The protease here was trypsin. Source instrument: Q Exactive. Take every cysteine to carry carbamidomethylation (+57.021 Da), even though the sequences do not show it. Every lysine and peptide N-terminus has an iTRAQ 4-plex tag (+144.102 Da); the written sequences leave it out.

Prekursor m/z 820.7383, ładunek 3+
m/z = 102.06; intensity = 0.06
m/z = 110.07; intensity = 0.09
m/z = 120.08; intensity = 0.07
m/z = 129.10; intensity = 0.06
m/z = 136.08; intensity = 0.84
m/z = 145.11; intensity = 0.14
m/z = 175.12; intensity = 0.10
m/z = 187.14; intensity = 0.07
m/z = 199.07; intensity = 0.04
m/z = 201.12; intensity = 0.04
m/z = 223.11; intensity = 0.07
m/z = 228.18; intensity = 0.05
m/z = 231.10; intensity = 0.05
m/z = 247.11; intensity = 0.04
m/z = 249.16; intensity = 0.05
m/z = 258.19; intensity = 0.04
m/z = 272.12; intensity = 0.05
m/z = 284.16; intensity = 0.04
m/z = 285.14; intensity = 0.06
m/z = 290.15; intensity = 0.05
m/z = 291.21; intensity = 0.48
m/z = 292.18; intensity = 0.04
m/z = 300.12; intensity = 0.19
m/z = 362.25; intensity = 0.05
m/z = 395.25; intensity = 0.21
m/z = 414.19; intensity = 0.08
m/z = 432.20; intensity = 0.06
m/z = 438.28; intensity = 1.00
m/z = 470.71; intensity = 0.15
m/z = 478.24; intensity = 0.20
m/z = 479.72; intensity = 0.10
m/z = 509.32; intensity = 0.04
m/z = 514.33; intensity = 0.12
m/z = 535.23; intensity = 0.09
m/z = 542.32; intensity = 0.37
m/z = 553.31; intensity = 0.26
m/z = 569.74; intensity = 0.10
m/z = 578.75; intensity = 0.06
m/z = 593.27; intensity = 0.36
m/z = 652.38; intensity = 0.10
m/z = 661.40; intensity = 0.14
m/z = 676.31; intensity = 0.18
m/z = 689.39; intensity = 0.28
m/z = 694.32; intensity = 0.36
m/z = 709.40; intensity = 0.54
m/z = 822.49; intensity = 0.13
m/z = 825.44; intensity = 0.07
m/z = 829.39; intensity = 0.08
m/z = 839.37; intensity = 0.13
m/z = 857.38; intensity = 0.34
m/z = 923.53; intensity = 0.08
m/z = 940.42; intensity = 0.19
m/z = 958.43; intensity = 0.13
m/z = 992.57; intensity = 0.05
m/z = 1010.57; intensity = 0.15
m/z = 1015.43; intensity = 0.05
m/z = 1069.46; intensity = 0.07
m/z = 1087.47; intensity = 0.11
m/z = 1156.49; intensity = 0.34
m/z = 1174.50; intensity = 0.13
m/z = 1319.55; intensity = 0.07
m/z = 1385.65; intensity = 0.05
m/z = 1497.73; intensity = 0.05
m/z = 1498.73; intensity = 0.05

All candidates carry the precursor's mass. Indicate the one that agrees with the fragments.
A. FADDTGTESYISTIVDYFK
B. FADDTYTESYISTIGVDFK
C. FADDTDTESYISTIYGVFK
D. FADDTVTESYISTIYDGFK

Answer: B
Matched b and y ions: 6 for A, 16 for B, 6 for C and 6 for D.

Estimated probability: 99%
Identified fragments: 438.28 is y2+, 136.08 is imm(Y), 709.40 is y5+, 291.21 is y1+, 694.32 is b5+, 593.27 is b4+, 857.38 is b6+, 1156.49 is b9-H2O+, 553.31 is y3+, 478.24 is b3+, 940.42 is b7-H2O+, 676.31 is b5-H2O+, 1010.57 is y8+, 145.11 is cleaved tag, 1174.50 is b9+, 958.43 is b7+, 839.37 is b6-H2O+, 822.49 is y6+, 1087.47 is b8+, 652.38 is y4+, 829.39 is a6+, 923.53 is y7+, 120.08 is imm(F), 1319.55 is b10-H2O+, 1069.46 is b8-H2O+, 102.06 is imm(E), 231.10 is int. TE, 272.12 is int. GVD, 292.18 is b1+, 201.12 is int. IS